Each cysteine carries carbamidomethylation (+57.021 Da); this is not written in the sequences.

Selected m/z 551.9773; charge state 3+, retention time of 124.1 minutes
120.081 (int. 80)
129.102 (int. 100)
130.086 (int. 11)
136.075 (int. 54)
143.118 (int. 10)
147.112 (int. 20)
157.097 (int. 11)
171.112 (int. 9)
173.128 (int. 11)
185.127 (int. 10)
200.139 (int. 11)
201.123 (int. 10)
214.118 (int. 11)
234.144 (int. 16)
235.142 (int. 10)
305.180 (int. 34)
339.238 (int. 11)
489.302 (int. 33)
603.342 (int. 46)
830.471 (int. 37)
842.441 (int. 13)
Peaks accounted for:
m/z 147.112: y1
m/z 234.144: y2
m/z 305.180: y3
m/z 489.302: y5
m/z 603.342: y6
m/z 830.471: y8
m/z 157.097: b2
m/z 214.118: b3
m/z 130.086: y1-NH3
m/z 201.123: y4-NH3++
m/z 129.102: a2
m/z 185.127: internal AL
Interpretation: GVGPLVDSVNINALASK (confidence 99%)
Elemental formula: C72H124N20O24
Monoisotopic mass: 1652.9097 Da
Matched intensity: 62%
Bond coverage: 8 of 16
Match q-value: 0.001
Order not shown by the fragments: G1-V2, P4-V9, N10-I11, A13-L14

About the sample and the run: The enzyme used for digestion was trypsin. Spectra were acquired on Q Exactive Plus.